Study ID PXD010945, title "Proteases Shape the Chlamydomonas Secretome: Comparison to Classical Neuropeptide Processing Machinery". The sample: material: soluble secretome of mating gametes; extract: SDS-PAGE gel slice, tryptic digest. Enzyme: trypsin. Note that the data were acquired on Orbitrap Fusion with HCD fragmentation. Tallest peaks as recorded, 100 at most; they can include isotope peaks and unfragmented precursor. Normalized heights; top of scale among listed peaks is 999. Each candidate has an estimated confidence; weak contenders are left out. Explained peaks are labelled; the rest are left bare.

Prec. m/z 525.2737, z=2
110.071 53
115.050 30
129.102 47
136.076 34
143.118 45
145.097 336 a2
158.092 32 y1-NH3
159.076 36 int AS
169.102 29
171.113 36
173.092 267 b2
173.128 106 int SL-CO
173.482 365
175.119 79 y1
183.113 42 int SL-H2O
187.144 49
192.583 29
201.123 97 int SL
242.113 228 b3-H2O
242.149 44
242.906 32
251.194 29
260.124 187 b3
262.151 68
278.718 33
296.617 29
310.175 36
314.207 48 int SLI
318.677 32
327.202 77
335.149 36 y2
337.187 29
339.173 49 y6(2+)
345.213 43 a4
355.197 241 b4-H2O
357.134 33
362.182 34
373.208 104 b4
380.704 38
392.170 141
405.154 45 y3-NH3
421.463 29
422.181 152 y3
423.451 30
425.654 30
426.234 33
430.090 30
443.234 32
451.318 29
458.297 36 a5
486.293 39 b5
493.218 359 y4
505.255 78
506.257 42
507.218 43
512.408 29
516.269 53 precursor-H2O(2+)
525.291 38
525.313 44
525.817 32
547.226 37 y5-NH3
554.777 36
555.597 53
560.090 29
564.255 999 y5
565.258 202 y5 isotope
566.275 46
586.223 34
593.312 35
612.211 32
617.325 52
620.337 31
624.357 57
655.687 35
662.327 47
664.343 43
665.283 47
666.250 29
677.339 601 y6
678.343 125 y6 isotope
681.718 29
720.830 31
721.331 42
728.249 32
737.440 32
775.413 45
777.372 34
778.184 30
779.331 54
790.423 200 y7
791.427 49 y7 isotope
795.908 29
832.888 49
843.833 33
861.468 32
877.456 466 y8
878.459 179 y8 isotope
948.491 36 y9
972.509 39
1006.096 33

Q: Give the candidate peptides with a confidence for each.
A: TASLIAASC(+57.02)R
Estimated probability: 99%

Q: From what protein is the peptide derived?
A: Uncharacterized protein (CHLRE_13g565650v5, A8HRQ4), residues 246 to 255.

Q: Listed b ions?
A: b2, b3, b4 and b5.

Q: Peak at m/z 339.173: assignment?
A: m/z 339.173 represents y6(2+), namely the last 6 residues (IAASCR), charge 2+.

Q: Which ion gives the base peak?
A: Identity of m/z 564.255: y5 - the last 5 residues (AASCR), charge 1+.